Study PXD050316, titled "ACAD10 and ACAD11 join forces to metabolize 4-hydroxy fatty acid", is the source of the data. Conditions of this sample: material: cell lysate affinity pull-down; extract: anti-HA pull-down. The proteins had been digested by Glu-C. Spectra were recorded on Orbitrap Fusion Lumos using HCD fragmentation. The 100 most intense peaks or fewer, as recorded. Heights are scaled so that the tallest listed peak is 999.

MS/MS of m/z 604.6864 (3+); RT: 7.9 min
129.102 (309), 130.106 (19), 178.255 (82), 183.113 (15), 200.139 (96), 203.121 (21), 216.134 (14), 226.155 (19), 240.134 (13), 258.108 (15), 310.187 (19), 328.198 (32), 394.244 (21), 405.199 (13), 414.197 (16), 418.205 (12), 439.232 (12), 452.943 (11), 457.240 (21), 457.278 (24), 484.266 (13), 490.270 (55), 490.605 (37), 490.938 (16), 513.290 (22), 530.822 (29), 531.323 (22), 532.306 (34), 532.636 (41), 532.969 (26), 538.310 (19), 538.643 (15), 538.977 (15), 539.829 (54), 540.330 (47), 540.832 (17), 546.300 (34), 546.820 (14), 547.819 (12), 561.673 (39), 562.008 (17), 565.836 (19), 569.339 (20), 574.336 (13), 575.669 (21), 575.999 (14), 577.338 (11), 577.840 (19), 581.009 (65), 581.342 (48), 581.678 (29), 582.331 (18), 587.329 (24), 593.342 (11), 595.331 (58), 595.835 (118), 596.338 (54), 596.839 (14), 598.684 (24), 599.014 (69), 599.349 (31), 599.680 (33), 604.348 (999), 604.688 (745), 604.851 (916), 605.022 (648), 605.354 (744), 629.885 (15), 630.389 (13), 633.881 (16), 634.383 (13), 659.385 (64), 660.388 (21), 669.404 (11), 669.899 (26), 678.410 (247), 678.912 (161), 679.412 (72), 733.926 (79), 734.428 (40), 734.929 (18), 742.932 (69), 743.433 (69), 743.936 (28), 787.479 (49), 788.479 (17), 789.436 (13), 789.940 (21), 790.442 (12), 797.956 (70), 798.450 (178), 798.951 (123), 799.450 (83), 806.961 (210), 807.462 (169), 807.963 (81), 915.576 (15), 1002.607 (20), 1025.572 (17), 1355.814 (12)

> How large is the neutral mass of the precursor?
1811.037 Da, the result of (m/z minus 1.00728) times 3.

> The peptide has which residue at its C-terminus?
Glutamate, i.e. E.

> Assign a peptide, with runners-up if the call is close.
AKQEPKQSKKLKNRE (secure, 99%)

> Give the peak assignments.
y3 at 418.205, y4 at 546.300, y5 at 659.385, y6 at 787.479, y6^2 at 394.244, y7 at 915.576, y8 at 1002.607, y9^2 at 565.836, y10^2 at 629.885, y11 at 1355.814, y11^2 at 678.410, y12^2 at 742.932, y13^2 at 806.961, y13^3 at 538.310, y14^3 at 581.009, b2 at 200.139, b3 at 328.198, b4 at 457.240, b9 at 1025.572, b9^2 at 513.290, b10^2 at 577.338, b11^2 at 633.881, y11-H2O^2 at 669.404, y11-NH3^2 at 669.899, y12-H2O^2 at 733.926, y13-H2O^2 at 797.956, y13-NH3^2 at 798.450, b2-NH3 at 183.113, b3-H2O at 310.187, b4-H2O at 439.232, precursor-H2O^3 at 598.684, precursor-NH3^3 at 599.014, precursor^3 at 604.688, SK internal at 216.134, PK internal at 226.155, QE internal at 258.108, PKQSK internal at 569.339, y13^3 13C at 538.643, y13^3 13C2 at 538.977, y14^3 13C at 581.342, y14^3 13C2 at 581.678, precursor-NH3^3 13C at 599.349, precursor-NH3^3 13C2 at 599.680, precursor^3 13C at 605.022, precursor^3 13C2 at 605.354, y10^2 13C at 630.389, b11^2 13C at 634.383, y5 13C at 660.388, y11^2 13C at 678.912, y11^2 13C2 at 679.412, y12-H2O^2 13C at 734.428, y12-H2O^2 13C2 at 734.929, y12^2 13C at 743.433, y12^2 13C2 at 743.936, y6 13C at 788.479, y13-NH3^2 13C at 798.951, y13-NH3^2 13C2 at 799.450, y13^2 13C at 807.462, y13^2 13C2 at 807.963